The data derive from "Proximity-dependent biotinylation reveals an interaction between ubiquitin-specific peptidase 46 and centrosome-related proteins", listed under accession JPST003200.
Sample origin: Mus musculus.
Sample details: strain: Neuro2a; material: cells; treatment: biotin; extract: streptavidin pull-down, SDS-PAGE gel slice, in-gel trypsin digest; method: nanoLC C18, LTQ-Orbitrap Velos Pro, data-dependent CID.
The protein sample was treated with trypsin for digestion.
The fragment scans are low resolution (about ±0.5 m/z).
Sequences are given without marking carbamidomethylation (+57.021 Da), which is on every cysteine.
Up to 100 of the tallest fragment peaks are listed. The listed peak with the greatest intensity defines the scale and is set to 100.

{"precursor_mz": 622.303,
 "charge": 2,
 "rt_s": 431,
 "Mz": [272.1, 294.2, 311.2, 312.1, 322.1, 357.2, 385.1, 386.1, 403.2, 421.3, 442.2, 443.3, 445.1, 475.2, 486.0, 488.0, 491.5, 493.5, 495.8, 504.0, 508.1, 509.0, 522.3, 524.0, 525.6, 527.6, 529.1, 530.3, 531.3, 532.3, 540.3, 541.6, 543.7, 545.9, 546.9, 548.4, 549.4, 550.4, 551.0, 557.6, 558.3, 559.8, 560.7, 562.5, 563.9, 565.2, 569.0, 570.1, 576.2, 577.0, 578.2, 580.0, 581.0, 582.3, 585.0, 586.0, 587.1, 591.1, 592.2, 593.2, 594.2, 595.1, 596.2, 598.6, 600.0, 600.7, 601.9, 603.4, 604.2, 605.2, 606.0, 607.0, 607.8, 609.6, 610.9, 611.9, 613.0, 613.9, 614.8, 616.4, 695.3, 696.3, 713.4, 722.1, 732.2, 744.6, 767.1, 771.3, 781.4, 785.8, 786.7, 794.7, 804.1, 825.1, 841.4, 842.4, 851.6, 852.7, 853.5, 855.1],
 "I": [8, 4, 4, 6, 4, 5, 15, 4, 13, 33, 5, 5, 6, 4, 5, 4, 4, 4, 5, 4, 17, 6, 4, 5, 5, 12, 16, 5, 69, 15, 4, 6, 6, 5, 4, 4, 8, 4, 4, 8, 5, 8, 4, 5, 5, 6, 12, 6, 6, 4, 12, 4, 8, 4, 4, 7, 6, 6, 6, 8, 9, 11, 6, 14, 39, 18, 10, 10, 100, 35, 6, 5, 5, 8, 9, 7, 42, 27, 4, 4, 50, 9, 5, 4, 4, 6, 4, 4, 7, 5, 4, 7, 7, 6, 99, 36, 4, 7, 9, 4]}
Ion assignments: [(272.1, "b2-H2O"), (385.1, "b3-H2O"), (386.1, "b3-H2O M+1"), (403.2, "b3"), (421.3, "y8++"), (531.3, "y5"), (532.3, "y5 M+1"), (613.0, "p-H2O++"), (695.3, "b6-H2O"), (696.3, "b6-H2O M+1"), (713.4, "b6"), (841.4, "y8"), (842.4, "y8 M+1")]
Best match: ECIPNVPADTK [probable, 95%]
Elemental formula: C52H86N14O19S
Calculated monoisotopic mass: 1242.5914 Da
Cleavages seen: 2 of 10